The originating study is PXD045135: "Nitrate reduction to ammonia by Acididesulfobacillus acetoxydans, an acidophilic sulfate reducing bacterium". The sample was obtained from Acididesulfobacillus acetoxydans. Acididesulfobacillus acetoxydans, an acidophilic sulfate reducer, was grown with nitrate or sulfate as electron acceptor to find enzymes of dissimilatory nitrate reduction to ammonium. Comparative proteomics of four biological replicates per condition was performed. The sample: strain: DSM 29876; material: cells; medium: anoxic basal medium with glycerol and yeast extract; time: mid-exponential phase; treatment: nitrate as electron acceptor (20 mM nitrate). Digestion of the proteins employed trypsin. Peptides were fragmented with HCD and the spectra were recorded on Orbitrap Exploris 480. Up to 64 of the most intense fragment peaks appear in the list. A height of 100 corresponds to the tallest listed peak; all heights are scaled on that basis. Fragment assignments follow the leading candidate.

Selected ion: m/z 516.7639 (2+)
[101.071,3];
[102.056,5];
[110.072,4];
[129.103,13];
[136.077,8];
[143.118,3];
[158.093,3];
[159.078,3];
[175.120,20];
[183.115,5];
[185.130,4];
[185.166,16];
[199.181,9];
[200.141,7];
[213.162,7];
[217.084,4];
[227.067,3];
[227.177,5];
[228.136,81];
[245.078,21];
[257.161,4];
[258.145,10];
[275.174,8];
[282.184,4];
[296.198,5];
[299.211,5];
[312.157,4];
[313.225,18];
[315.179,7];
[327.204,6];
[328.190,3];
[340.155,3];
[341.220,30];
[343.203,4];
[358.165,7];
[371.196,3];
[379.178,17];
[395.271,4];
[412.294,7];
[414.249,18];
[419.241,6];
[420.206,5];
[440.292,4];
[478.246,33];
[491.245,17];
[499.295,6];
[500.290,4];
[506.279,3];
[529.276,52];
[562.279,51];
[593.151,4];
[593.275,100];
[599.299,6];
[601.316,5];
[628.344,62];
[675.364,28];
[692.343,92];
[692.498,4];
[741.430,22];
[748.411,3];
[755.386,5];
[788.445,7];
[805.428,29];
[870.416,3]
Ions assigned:
175.120: y1
420.206: y3
491.245: y4
562.279: y5
675.364: y6
788.445: y7
245.078: b2
358.165: b3
158.093: y1-NH3
227.067: b2-H2O
340.155: b3-H2O
102.056: a1
217.084: a2
Candidate: EDIIAAMNR
How sure: secure
Molecular formula: C42H73N13O15S | Precursor mass error: +6.1 ppm | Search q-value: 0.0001 | From protein: DNA-directed RNA polymerase subunit beta (rpoB, A0A8S0VVU2) | Location: 291-299 | Neutral mass: 1031.513 Da
Likely interfering peptide: GGLLVDVGM(+15.99)R/2 at m/z 516.78, with b3 228.136, b4 341.220, y3 379.178, b5 440.292, y4 478.246, y5 593.275, y6 692.343, y7 805.428